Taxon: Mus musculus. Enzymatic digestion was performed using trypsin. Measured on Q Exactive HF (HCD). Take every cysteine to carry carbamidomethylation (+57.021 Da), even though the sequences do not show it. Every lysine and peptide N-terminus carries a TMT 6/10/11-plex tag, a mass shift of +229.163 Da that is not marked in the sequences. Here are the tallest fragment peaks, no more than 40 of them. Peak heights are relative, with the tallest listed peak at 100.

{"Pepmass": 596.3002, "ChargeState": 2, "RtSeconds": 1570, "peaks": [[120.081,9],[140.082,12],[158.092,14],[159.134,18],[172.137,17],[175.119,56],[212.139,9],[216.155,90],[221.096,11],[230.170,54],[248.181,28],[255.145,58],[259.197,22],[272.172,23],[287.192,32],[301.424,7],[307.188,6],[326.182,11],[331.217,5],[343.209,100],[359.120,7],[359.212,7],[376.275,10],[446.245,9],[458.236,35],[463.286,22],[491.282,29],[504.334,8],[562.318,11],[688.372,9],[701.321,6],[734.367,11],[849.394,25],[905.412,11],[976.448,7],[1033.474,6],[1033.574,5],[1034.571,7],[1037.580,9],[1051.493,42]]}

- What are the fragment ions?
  [(120.081, "imm(F)"), (158.092, "y1-NH3"), (175.119, "y1"), (230.170, "whole tag"), (255.145, "y2-NH3"), (272.172, "y2"), (326.182, "y3-NH3"), (343.209, "y3"), (359.120, "GDDA internal"), (458.236, "y4"), (562.318, "b4"), (734.367, "b6"), (849.394, "b7")]

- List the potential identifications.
  AGFGGDDAPR - strong; alternatively GAFGGDDAPR - very weak
Two adjacent residues could be the other way round.